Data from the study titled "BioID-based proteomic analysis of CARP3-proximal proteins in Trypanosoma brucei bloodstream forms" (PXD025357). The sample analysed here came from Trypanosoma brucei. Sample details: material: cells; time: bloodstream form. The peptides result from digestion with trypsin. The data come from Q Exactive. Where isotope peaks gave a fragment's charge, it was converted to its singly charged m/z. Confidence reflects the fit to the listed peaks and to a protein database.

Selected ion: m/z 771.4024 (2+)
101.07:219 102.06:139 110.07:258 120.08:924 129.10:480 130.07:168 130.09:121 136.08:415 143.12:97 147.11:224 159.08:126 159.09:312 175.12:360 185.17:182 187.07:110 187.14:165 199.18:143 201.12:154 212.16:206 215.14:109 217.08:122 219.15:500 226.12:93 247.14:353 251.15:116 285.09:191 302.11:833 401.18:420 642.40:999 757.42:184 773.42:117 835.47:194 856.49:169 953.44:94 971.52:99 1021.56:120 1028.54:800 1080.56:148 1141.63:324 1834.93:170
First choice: WDVIGDVDPVTAVR 0.99
Modified residues: none
Molecular formula: C69H108N18O22
Calculated mass: 1540.7886 Da
Precursor mass error: +1.1 ppm
Bonds covered: 8 of 13
Order not shown by the fragments: W1-D2, P9-V13
Assignments: 175.12 -> y1 +R, 642.40 -> y6, 757.42 -> y7 +D, 856.49 -> y8 +V, 971.52 -> y9 +D, 1028.54 -> y10 +G, 1141.63 -> y11 +I, 302.11 -> b2 +WD, 401.18 -> b3 +V, 201.12 -> int VT, 159.09 -> imm(W)